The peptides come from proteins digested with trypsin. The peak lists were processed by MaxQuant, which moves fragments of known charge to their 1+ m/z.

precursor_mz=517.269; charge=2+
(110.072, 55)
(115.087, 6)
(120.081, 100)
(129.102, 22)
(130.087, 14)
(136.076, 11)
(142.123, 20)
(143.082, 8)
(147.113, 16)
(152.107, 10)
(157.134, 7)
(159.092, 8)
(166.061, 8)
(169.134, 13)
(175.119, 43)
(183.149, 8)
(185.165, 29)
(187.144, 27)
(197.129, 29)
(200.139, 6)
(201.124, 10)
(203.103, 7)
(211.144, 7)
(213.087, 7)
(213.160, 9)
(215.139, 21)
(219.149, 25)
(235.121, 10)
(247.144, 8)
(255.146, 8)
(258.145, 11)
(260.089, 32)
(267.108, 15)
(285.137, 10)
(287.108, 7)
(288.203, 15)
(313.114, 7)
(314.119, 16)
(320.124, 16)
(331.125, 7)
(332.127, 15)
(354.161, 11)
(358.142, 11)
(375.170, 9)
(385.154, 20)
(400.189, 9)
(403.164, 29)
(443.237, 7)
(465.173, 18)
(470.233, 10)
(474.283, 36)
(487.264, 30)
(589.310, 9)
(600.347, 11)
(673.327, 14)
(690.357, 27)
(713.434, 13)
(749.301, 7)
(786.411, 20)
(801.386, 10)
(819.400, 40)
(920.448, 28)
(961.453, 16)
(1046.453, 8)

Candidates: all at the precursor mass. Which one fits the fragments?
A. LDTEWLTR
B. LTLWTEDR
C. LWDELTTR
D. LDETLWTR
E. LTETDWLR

LTETDWLR, candidate E.

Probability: 99%
Annotated peaks: imm(W) 159.092 | y1 175.119 | a2 187.144 | b2-H2O 197.129 | b2 215.139 | y2 288.203 | int(TDW-H2O) 385.154 | int(TDW) 403.164 | y3 474.283 | y4 589.310 | y5-NH3 673.327 | y5 690.357 | y6-H2O 801.386 | y6 819.400 | y7 920.448